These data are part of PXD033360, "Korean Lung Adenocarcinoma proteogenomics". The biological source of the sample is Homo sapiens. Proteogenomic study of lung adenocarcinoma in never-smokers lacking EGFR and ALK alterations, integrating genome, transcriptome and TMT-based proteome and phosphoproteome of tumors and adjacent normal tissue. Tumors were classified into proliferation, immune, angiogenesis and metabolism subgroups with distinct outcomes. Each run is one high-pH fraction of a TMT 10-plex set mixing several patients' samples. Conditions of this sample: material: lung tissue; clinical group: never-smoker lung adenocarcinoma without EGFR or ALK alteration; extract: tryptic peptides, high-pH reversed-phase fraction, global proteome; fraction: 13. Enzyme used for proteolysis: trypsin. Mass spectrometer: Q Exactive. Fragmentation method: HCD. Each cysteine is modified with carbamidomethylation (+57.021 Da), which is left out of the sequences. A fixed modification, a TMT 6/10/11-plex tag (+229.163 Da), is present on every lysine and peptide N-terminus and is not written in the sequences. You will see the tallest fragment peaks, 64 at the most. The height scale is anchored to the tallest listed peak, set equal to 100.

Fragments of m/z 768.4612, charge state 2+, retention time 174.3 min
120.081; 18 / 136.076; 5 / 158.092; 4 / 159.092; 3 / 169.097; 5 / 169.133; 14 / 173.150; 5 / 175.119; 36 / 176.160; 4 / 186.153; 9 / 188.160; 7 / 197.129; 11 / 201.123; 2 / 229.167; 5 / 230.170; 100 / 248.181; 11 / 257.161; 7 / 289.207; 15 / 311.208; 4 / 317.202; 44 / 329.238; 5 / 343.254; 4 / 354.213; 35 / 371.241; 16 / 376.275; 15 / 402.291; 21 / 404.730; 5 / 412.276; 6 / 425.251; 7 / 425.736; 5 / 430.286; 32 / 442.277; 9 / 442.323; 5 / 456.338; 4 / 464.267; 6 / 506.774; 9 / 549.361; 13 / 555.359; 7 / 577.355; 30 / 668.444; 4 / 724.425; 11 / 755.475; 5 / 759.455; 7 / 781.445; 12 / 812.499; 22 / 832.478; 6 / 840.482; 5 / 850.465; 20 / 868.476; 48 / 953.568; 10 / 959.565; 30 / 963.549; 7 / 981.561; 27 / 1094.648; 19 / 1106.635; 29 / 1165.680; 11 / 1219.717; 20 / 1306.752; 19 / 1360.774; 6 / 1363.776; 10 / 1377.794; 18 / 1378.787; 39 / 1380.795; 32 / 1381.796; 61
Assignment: SLFFGSILAPVR
Estimated probability: 99%
Other contenders: nothing close
Modifications: only the fixed ones | Molecular formula: C71[13C]4H119N16[15N]O17 | Error: +0.3 ppm | Intensity explained: 70% | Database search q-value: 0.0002 | Protein match: Cell cycle checkpoint control protein RAD9A (RAD9A, Q99638) | Precursor neutral mass: 1534.908 Da
Assigned peaks: 230.170 tag ion | 868.476 b6 | 317.202 b1 | 175.119 y1 | 354.213 y3-NH3 | 430.286 b2 | 959.565 y9 | 577.355 b3 | 1106.635 y10 | 981.561 b7 | 812.499 y8 | 402.291 a2 | 1219.717 y11 | 850.465 b6-H2O | 1094.648 b8 | 120.081 imm F | 371.241 y3 | 289.207 a1 | 169.133 int(PV-CO) | 549.361 a3 | 781.445 b5 | 1165.680 b9 | 724.425 b4 | 197.129 int(PV) | 953.568 a7 | 442.277 y4 | 555.359 y5 | 759.455 p-H2O++ | 425.251 y4-NH3 | 963.549 b7-H2O | 257.161 y2-NH3 | 412.276 b2-H2O | 169.097 int(AP) | 755.475 y7 | 840.482 a6 | 158.092 y1-NH3 | 668.444 y6 | 201.123 int(SI)